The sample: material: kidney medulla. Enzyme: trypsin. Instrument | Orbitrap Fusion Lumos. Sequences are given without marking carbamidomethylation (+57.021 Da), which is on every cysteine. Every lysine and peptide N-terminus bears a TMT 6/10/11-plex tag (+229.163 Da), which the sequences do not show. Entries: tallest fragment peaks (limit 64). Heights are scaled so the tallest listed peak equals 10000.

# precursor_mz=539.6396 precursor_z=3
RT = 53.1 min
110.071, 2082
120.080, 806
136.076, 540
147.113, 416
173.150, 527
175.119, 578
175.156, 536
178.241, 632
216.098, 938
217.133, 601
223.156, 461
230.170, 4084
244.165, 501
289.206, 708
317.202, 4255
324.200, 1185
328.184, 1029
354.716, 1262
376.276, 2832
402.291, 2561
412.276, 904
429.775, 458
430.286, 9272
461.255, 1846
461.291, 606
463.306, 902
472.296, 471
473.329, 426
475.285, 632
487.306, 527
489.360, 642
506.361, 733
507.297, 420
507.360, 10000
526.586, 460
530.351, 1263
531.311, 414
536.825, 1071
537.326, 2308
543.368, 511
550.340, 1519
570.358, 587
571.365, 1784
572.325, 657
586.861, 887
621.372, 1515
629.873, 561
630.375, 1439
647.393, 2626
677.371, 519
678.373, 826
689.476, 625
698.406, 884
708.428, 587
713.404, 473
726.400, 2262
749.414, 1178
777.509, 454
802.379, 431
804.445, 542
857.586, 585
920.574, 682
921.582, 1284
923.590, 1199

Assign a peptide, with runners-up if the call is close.
1. SSGPPAPFPSSK (secure, 99%)

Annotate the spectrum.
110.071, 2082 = n/a
120.080, 806 = immonium F
136.076, 540 = n/a
147.113, 416 = n/a
173.150, 527 = n/a
175.119, 578 = n/a
175.156, 536 = n/a
178.241, 632 = n/a
216.098, 938 = n/a
217.133, 601 = n/a
223.156, 461 = n/a
230.170, 4084 = intact tag
244.165, 501 = n/a
289.206, 708 = a1
317.202, 4255 = b1
324.200, 1185 = y4++
328.184, 1029 = n/a
354.716, 1262 = n/a
376.276, 2832 = y1
402.291, 2561 = n/a
412.276, 904 = n/a
429.775, 458 = n/a
430.286, 9272 = n/a
461.255, 1846 = b3
461.291, 606 = n/a
463.306, 902 = y2
472.296, 471 = n/a
473.329, 426 = n/a
475.285, 632 = n/a
487.306, 527 = n/a
489.360, 642 = n/a
506.361, 733 = n/a
507.297, 420 = n/a
507.360, 10000 = n/a
526.586, 460 = n/a
530.351, 1263 = n/a
531.311, 414 = n/a
536.825, 1071 = n/a
537.326, 2308 = n/a
543.368, 511 = n/a
550.340, 1519 = y3
570.358, 587 = n/a
571.365, 1784 = n/a
572.325, 657 = n/a
586.861, 887 = n/a
621.372, 1515 = n/a
629.873, 561 = n/a
630.375, 1439 = n/a
647.393, 2626 = y4
677.371, 519 = n/a
678.373, 826 = n/a
689.476, 625 = n/a
698.406, 884 = a6
708.428, 587 = n/a
713.404, 473 = n/a
726.400, 2262 = b6
749.414, 1178 = n/a
777.509, 454 = n/a
802.379, 431 = n/a
804.445, 542 = n/a
857.586, 585 = n/a
920.574, 682 = n/a
921.582, 1284 = n/a
923.590, 1199 = n/a

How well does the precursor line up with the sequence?
theoretical_mz=539.6398; error=-0.4 ppm.

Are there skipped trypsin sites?
Zero.